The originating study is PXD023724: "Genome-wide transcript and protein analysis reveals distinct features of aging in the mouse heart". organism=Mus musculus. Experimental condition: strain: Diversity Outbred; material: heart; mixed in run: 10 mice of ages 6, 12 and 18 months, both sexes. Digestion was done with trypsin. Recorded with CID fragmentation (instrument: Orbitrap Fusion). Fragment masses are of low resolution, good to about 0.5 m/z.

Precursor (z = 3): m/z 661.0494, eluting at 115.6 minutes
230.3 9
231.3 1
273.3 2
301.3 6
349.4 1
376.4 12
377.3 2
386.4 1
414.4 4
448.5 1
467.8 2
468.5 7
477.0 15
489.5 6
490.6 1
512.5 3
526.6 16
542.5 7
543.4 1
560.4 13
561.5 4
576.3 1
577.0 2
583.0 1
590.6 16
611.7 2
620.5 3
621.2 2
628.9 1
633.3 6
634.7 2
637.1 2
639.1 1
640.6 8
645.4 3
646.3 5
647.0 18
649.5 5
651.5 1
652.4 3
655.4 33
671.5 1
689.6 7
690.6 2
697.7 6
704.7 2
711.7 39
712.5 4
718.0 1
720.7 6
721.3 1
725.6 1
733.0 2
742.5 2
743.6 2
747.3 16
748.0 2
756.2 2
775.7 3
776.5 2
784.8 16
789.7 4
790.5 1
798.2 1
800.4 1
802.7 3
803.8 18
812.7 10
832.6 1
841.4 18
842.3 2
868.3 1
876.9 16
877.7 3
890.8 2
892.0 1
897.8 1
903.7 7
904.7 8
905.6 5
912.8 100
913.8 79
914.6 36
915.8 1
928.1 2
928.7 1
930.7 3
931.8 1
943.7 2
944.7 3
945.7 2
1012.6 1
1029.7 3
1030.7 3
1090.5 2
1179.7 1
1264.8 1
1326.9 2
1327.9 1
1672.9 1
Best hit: [TMT6plex]-AIQLSGTEQLEALK[TMT6plex] and a sodium ion in place of a proton (+21.982 Da), position not fixed by the fragments
ID confidence: probable
Protein's organism: Mus musculus
Marked peaks: y1+ 376.4 | y2+ 489.5 | y3+ 560.4 | y4+ 689.6 | y5+ 802.7 | y6+ 930.7 | y9++ 620.5 | y11++ 720.7 | y12++ 784.8 | y13++ 841.4 | b1+ 301.3 | b2+ 414.4 | b8++ 526.6 | b9++ 590.6 | b10++ 647.0 | b11++ 711.7 | b12++ 747.3 | b13++ 803.8 | y6-H2O+ 912.8 | a1+ 273.3 | y1+ 13C 377.3 | y2+ 13C 490.6 | y3+ 13C 561.5 | y4+ 13C 690.6 | y6+ 13C 931.8